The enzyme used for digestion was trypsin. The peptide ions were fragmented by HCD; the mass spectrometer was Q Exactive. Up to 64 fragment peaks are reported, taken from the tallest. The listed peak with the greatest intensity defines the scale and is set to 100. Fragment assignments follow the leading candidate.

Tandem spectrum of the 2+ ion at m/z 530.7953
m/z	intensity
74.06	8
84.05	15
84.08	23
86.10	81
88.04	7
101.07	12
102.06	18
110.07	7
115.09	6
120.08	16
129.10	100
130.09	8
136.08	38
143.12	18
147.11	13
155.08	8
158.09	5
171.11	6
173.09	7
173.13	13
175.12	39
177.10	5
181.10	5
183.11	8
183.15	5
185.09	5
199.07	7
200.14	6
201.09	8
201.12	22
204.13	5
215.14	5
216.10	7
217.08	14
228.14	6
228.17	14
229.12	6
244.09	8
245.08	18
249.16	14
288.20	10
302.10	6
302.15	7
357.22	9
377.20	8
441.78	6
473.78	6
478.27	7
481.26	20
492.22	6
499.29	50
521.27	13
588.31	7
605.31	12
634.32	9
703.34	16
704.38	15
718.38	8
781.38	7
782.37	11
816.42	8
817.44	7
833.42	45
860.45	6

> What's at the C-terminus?
It is arginine (R).

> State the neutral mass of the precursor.
Subtract 1.00728 from the m/z and multiply the result by 2: 1059.576 Da.

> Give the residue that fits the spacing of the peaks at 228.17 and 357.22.
Gap 129.05: glutamate (E), residue mass 129.04.

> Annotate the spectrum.
175.12 (y1) | 377.20 (y3) | 492.22 (y4) | 605.31 (y5) | 704.38 (y6) | 833.42 (y7) | 481.26 (y8++) | 228.17 (b2) | 357.22 (b3) | 158.09 (y1-NH3) | 84.05 (imm E-H2O) | 84.08 (imm K-NH3) | 86.10 (imm L/I) | 88.04 (imm D) | 102.06 (imm E)

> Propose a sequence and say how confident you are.
  VKEVLDAMR [99%]

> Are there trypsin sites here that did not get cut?
Number missed: 1, directly after K2.

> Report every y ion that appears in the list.
y1, y3, y4, y5, y6, y7 and y8.